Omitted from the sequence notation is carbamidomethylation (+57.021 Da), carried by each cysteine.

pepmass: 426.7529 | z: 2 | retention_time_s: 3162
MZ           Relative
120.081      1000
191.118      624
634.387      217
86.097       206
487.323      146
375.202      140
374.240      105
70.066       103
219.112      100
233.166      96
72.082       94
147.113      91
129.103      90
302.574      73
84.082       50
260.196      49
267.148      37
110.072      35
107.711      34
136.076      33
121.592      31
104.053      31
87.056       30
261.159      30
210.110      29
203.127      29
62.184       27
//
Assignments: {"immonium F": 120.081, "a2+": 191.118, "y5+": 634.387, "immonium L/I": 86.097, "y4+": 487.323, "internal FLN": 375.202, "y3+": 374.240, "b2+": 219.112, "internal FL-CO": 233.166, "y1+": 147.113, "y1-H2O+": 129.103, "immonium K-NH3": 84.082, "y2+": 260.196, "immonium N": 87.056, "internal FL": 261.159}
Leading candidate: AFFLNIK
How sure: 99%
Could also be: none
Elemental formula: C43H65N9O9
Theoretical neutral mass: 851.4905 Da
Mass error: +0.8 ppm
Explained intensity: 84%
Bond coverage: 5 of 6
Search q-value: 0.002
Protein match: Proteasome-associated ATPase (arc, Q0RLU1)
Organism: Frankia alni
Order not fixed by the main ion series: A1-F2

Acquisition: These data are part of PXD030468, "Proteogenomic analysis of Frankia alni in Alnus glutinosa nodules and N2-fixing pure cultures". Sample source (organism): Frankia alni. Sample conditions: strain: ACN14a. Cleavage enzyme: trypsin. Note that the instrument was Q Exactive HF.